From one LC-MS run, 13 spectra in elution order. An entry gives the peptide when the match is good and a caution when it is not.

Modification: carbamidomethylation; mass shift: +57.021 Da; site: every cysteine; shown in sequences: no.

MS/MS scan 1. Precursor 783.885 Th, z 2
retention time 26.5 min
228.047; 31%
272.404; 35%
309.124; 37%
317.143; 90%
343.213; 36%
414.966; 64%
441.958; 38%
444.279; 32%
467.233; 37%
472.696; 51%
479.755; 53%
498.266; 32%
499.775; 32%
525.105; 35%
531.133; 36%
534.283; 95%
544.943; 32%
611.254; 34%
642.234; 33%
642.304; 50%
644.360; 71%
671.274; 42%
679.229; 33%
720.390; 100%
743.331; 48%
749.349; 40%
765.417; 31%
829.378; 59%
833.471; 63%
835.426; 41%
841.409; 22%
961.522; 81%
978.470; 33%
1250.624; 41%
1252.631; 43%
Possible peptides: {"SSAASSDQLSVSTQAK": "90%"}
Intensity explained: 32%
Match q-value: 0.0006
Explained peaks: 317.143 b4, 534.283 y5, 720.390 y7, 829.378 b9-H2O, 833.471 y8, 961.522 y9, 1250.624 y12

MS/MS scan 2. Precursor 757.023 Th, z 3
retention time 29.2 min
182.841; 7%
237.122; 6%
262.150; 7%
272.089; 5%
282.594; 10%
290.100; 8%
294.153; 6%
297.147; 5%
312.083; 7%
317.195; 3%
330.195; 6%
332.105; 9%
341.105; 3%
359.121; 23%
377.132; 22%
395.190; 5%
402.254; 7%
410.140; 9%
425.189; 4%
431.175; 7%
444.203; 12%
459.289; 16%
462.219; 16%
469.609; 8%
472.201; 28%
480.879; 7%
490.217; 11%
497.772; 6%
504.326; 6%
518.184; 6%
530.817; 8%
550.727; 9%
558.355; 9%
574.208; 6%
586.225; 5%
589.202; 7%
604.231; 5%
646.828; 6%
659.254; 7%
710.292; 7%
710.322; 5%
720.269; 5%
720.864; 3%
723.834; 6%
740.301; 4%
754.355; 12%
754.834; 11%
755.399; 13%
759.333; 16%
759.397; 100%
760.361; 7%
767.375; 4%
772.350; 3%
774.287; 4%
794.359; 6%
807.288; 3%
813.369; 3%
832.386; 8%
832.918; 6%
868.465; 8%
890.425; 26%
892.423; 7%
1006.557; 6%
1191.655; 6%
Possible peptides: {"SSDSIDDSEAAANPHVDVPSKK": "90%"}
Intensity explained: 33%
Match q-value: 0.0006
Explained peaks: 272.089 b3-H2O, 290.100 b3, 359.121 b4-H2O, 377.132 b4, 431.175 int. DSID, 459.289 y4, 462.219 a5, 472.201 b5-H2O, 490.217 b5, 558.355 y5, 720.269 b7, 740.301 b15-H2O++, 807.288 b8, 832.918 y16++, 890.425 y17++, 1006.557 y9, 1191.655 y11

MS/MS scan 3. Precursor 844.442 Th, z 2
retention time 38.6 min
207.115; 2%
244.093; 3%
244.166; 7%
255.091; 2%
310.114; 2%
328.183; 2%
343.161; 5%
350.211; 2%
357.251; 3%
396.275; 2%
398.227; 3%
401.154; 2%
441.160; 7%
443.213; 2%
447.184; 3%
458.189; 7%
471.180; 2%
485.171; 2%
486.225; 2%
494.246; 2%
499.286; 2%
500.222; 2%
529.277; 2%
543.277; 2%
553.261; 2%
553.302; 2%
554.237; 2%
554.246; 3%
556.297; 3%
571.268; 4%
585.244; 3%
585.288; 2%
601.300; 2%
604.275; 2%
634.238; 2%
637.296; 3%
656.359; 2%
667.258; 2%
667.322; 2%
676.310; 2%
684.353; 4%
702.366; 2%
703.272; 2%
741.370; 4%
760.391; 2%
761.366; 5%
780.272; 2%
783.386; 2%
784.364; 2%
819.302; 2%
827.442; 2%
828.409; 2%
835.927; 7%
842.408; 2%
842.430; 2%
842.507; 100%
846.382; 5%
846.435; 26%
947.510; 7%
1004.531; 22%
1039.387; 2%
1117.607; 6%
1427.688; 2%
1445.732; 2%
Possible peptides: {"QDVDLLGPNNQHLPK": "99%"}
Intensity explained: 32%
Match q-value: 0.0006
Explained peaks: 244.093 b2, 244.166 y2, 343.161 b3, 357.251 y3, 441.160 b4-NH3, 443.213 int. DVDL, 458.189 b4, 494.246 y9-NH3++, 543.277 a5, 553.261 b5-H2O, 554.246 b5-NH3, 571.268 b5, 656.359 a6, 667.322 b6-NH3, 684.353 b6, 741.370 b7, 835.927 parent-NH3++, 947.510 y8, 1004.531 y9, 1117.607 y10, 1427.688 b13-NH3

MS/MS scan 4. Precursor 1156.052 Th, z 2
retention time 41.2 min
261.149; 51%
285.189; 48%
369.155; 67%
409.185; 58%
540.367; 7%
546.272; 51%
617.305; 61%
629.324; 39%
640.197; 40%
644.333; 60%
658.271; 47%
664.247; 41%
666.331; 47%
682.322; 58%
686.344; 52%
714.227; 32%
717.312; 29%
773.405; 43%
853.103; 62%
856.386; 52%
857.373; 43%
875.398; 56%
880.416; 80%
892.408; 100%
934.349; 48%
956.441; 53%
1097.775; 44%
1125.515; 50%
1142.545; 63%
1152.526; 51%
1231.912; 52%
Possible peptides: {"NFVGQASTSPGISGQTIQESM[Oxidation]R": "90%"}
Intensity explained: 33%
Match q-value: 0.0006
Explained peaks: 409.185 y3, 546.272 b5, 617.305 b6, 875.398 b9-NH3, 880.416 y7, 892.408 b9, 1142.545 b12-NH3, 1152.526 y10

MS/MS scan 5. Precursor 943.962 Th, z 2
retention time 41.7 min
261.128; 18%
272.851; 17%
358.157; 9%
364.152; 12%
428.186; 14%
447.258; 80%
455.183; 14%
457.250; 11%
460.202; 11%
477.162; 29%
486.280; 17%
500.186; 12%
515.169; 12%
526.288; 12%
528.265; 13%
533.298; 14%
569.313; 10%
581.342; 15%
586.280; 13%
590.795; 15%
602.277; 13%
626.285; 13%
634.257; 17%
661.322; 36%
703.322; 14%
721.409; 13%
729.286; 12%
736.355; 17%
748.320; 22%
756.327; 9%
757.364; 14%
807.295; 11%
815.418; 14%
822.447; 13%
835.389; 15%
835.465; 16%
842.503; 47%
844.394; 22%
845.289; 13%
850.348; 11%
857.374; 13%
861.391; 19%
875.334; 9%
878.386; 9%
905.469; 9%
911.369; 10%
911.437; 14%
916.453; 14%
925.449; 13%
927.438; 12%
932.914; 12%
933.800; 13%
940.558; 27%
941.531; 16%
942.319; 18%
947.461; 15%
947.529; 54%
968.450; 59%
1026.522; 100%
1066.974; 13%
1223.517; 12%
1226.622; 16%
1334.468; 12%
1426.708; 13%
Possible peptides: {"LM[Oxidation]AEEASLPNASDQGLPK": "90%"}
Intensity explained: 18%
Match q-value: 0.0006
Explained peaks: 261.128 b2, 748.320 b7, 815.418 y8, 861.391 b8, 911.437 y9-H2O, 1026.522 y10, 1226.622 y12, 1426.708 y14

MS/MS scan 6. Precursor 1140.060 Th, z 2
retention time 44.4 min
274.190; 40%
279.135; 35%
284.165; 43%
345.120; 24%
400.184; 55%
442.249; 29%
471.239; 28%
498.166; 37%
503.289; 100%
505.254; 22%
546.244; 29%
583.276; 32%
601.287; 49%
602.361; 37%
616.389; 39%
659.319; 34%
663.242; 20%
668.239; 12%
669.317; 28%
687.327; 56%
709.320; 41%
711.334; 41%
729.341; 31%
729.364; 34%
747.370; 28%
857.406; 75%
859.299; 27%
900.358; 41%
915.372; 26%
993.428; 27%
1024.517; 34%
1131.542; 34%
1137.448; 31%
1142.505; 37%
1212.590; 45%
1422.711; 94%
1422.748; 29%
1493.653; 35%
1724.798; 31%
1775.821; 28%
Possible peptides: {"EETLQQQPLTSDYGSVQTVR": "90%"}
Intensity explained: 40%
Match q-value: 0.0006
Explained peaks: 274.190 y2, 503.289 y4, 583.276 b5-H2O, 601.287 b5, 602.361 y5, 711.334 b6-H2O, 729.341 b6, 857.406 b7, 1024.517 y9, 1131.542 parent-NH3++, 1212.590 y11, 1422.711 y13

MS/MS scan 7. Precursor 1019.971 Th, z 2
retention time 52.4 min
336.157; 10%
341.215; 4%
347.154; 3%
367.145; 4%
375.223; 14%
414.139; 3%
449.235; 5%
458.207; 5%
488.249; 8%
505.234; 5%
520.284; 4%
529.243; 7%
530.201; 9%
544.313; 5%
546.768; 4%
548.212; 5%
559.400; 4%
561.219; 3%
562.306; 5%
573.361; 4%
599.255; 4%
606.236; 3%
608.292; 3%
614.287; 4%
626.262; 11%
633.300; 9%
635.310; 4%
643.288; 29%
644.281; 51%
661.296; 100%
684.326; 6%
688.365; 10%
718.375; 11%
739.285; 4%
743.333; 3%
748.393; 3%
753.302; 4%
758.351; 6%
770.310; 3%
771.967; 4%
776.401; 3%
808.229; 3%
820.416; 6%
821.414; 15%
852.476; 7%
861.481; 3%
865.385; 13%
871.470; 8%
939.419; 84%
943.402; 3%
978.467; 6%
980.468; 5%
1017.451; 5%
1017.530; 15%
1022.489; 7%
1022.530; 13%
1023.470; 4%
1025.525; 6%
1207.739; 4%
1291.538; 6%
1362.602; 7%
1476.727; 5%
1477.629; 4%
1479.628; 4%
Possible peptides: {"TYALLDADDDEDEVVVEK": "90%"}
Intensity explained: 9%
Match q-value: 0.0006
Explained peaks: 336.157 b3, 375.223 y3, 449.235 b4, 544.313 b5-H2O, 573.361 y5, 748.393 b7, 1291.538 y11, 1362.602 y12, 1477.629 y13

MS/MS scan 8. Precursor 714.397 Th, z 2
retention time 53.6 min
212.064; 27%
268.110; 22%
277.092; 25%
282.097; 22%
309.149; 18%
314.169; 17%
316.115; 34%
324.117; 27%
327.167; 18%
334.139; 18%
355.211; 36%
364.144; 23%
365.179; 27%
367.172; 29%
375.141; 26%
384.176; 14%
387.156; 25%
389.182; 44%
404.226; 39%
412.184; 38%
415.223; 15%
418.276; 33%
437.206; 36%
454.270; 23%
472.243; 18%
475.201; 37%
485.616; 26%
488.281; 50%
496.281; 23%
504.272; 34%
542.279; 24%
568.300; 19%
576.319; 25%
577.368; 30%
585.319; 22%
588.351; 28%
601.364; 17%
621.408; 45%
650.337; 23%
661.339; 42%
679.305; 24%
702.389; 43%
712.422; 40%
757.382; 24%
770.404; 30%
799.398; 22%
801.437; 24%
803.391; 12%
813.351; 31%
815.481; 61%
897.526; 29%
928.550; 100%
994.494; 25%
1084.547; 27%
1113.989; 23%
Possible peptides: {"IAEDALLNAIQTR": "99%"}
Intensity explained: 18%
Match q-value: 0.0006
Explained peaks: 314.169 b3, 404.226 y3, 588.351 y5, 702.389 y6, 815.481 y7, 928.550 y8

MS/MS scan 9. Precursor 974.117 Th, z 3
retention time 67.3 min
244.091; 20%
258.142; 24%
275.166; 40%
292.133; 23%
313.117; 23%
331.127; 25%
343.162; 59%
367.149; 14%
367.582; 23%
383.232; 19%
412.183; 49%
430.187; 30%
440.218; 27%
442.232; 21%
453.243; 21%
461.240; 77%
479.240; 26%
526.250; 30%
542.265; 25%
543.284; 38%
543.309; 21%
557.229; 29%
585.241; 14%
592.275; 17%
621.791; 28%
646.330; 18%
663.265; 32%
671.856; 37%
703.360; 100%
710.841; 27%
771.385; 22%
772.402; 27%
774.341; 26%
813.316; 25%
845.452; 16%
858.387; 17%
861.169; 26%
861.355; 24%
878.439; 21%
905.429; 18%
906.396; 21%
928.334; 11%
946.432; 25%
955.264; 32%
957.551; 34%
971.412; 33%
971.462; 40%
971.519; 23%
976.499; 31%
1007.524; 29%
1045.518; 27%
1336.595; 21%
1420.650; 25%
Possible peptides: {"DQSVLTDGDVNNEIDM[Oxidation]LENVEIGEQK": "90%"}
Intensity explained: 37%
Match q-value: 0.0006
Explained peaks: 244.091 b2, 258.142 y2-NH3, 313.117 b3-H2O, 331.127 b3, 343.162 int. ENV, 412.183 b4-H2O, 430.187 b4, 461.240 y4, 526.250 b5-NH3, 543.284 b5, 703.360 y6, 710.841 y12++, 1045.518 y9, 1420.650 y12

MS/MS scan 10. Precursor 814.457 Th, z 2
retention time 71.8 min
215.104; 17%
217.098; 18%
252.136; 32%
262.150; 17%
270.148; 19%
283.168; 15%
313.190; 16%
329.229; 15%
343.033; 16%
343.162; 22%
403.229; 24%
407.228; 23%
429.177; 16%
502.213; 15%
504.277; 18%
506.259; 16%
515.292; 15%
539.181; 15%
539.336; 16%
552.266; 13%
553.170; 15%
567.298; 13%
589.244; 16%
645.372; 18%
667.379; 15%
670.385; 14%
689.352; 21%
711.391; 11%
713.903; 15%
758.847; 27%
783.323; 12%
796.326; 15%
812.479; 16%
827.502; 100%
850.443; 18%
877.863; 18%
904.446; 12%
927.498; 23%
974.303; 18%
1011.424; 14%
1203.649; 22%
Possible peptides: {"QALLDM[Oxidation]LPILTDLR": "90%"}
Intensity explained: 20%
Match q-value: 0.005
Explained peaks: 313.190 b3, 403.229 y3, 504.277 y4, 827.502 y7

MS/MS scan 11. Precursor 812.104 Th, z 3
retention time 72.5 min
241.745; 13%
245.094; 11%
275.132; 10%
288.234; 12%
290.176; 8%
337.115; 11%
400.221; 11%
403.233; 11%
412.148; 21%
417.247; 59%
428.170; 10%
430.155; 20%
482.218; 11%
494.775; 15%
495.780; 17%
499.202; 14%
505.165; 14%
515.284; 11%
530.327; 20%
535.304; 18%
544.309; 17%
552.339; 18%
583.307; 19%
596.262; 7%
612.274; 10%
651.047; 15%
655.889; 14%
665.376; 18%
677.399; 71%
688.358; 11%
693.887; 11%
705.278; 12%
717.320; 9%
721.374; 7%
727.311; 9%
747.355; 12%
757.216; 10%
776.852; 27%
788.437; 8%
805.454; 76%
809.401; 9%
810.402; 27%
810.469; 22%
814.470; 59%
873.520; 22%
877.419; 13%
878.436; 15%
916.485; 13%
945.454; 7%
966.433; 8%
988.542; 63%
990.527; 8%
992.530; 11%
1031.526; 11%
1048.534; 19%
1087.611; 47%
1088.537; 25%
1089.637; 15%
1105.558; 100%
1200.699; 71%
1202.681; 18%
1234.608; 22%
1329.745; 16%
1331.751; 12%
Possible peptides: {"[Gln->pyro-Glu]-QTYLNNLFKELDVALRESVAK": "70%", "[Gln->pyro-Glu]-QTYLNNLFKELVDALRESVAK": "20%"}
Explained peaks (first sequence): 515.284 y5-H2O, 535.304 y10-H2O++, 544.309 y10++, 665.376 y12++, 717.320 b6, 873.520 y8, 1087.611 y10, 1088.537 b9-NH3, 1105.558 b9, 1200.699 y11, 1234.608 b10, 1329.745 y12

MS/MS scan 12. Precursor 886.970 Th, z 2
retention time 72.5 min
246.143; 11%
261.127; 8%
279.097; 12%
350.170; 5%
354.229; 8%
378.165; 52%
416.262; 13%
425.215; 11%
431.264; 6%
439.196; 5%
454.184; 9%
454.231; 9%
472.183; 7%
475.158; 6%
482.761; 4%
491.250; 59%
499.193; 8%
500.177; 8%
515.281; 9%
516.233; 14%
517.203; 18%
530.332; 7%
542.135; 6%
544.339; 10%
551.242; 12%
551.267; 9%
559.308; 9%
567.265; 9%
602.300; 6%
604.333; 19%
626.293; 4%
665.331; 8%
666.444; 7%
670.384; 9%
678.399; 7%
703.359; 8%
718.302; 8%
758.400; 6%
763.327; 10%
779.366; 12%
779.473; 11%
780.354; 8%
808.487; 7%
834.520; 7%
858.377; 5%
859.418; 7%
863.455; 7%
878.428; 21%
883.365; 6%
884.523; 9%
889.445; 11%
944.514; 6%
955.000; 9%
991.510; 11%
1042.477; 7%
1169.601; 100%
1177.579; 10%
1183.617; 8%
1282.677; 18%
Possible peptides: {"DYVLLPQEVWNQLR": "90%"}
Intensity explained: 40%
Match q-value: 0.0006
Explained peaks: 279.097 b2, 350.170 a3, 378.165 b3, 416.262 y3, 454.231 int. PQEV, 491.250 b4, 604.333 b5, 1169.601 y9, 1282.677 y10

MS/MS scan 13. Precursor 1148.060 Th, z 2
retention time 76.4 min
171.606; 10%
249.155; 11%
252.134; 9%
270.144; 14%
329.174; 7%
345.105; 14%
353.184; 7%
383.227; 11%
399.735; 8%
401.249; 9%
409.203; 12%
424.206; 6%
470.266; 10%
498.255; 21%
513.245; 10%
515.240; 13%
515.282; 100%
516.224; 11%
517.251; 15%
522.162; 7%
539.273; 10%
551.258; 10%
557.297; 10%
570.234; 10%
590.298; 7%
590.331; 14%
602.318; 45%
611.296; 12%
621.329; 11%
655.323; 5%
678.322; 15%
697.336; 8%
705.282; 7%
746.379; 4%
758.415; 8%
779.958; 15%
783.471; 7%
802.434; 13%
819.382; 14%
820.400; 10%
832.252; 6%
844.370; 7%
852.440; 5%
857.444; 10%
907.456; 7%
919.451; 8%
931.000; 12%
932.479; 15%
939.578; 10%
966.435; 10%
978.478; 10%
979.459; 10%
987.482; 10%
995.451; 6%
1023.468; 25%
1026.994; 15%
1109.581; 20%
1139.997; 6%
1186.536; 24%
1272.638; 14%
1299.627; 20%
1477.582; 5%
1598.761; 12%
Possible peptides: {"EIPEDLDLALYGFTEADLDR": "90%"}
Intensity explained: 22%
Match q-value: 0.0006
Explained peaks: 697.336 b6, 819.382 y7, 907.456 b8-H2O, 966.435 y8, 978.478 y17++, 1023.468 y9, 1026.994 y18++, 1109.581 b10, 1186.536 y10, 1272.638 b11, 1299.627 y11, 1598.761 y14

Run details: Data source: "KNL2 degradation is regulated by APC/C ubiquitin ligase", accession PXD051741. This one is from Arabidopsis thaliana. Conditions of this sample: extract: IgG bead affinity purification, in-gel tryptic digest. Peptides were generated by digestion with trypsin. The instrument used was maXis.